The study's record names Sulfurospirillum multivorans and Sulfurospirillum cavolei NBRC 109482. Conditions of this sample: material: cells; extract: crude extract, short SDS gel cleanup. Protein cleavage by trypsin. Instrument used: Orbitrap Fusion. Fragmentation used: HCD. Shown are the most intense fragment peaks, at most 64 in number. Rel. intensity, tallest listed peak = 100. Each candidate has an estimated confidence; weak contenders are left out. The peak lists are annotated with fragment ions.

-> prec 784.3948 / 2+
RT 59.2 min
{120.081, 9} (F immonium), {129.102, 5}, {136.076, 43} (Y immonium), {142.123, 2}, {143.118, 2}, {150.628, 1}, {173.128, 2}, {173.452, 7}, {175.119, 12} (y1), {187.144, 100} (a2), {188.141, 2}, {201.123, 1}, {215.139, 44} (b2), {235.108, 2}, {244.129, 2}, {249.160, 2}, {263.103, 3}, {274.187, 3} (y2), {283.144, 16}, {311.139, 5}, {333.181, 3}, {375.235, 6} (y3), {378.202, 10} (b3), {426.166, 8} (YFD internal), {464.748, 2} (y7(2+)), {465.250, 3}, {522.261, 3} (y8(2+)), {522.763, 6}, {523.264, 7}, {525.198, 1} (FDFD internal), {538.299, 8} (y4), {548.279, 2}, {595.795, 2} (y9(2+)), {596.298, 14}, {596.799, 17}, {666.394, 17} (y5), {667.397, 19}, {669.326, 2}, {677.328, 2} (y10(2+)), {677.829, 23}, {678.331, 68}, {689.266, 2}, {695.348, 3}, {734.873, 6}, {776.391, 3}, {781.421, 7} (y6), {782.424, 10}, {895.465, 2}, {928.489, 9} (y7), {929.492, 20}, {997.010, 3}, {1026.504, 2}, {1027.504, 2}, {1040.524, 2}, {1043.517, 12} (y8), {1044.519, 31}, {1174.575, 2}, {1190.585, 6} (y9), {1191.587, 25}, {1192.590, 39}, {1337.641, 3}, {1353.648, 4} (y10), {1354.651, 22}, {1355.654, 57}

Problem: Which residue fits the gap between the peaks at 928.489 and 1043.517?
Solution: Here the gap is 115.028, a match for aspartate (D) with its residue mass of 115.027.

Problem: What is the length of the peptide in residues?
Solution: Residues: 12.

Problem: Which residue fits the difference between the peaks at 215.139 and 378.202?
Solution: The peaks are 163.063 apart, matching tyrosine (Y) with residue mass 163.063.

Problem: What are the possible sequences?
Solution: TIYFDFDKYTVR
Certainty: very high, 99%

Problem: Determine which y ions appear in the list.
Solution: y1, y2, y3, y4, y5, y6, y7, y8, y9 and y10.

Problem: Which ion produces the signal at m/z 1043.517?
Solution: Peak m/z 1043.517 -> y8: the last 8 residues (DFDKYTVR), charge 1+.

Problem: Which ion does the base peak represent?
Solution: You are looking at a2 at m/z 187.144, which corresponds to the first 2 residues (TI), charge 1+, minus CO.